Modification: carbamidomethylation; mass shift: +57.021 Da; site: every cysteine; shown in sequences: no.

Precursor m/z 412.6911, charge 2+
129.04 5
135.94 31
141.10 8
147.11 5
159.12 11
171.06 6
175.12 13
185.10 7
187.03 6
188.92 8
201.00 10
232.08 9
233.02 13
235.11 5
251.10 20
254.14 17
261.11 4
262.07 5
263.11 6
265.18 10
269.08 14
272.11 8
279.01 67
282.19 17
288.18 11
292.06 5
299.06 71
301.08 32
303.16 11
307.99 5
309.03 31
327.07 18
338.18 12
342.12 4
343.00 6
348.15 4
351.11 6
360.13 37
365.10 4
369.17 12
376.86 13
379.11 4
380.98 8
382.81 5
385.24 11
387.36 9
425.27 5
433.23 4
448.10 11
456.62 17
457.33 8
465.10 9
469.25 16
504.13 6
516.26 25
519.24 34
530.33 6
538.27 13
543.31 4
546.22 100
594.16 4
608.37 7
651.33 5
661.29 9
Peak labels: 175.12 is y1; 232.08 is y2; 303.16 is y3; 360.13 is y4; 546.22 is y5; 661.29 is y6; 279.01 is b2; 465.10 is b3; 261.11 is b2-H2O; 504.13 is b4-H2O; 251.10 is a2; 159.12 is imm W
Best hit: YDWGAGR, 0.99
Mods: none
Elemental formula: C37H49N11O11
Theoretical neutral mass: 823.3613 Da
Mass error: +7.7 ppm
Intensity explained: 32%
Bonds covered: 6 of 6
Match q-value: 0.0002
Precursor neutral mass: 823.368 Da
Residues whose order the peaks leave open: none

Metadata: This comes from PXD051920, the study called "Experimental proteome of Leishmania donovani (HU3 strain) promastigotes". Sample origin: Leishmania donovani. Sample conditions: strain: HU3; material: promastigote cells; time: mid-logarithmic growth phase; medium: RPMI with 10% fetal bovine serum and hemin. Digested with trypsin. Instrument: LTQ Orbitrap Velos. The fragment scans are low resolution (about ±0.5 m/z).